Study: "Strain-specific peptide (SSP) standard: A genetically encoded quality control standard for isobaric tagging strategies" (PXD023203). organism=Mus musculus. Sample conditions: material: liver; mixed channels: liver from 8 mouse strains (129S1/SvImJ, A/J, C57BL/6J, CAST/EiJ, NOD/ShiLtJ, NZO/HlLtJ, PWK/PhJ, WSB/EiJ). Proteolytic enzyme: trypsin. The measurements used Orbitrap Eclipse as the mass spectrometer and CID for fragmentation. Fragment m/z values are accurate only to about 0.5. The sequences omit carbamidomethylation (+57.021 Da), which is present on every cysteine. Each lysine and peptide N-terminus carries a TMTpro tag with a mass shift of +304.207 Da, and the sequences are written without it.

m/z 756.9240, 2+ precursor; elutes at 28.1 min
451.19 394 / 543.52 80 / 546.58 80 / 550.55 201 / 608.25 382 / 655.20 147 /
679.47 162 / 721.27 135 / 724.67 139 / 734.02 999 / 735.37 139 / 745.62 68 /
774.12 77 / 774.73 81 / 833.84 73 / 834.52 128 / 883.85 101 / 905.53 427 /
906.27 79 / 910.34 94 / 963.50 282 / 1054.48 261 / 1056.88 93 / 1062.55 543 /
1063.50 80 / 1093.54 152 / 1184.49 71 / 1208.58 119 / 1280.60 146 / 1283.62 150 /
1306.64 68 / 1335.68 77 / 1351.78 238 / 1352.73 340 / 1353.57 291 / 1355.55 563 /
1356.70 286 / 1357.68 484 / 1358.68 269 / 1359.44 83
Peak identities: 451.19: y1, 550.55: y2, 608.25: b3, 679.47: y3, 834.52: b5, 905.53: y5, 963.50: b6, 1062.55: b7, 1063.50: b7+i, 1093.54: y7
Top candidate: S[+27.9949]STPEEVK
Confidence: moderate
Other possibilities: SS[+27.9949]TPEEVK, very weak; SST[+27.9949]PEEVK, very weak
The peaks do not settle the modification site.
Protein match: Cofilin-1 (Cfl1, P18760); Location: 23-30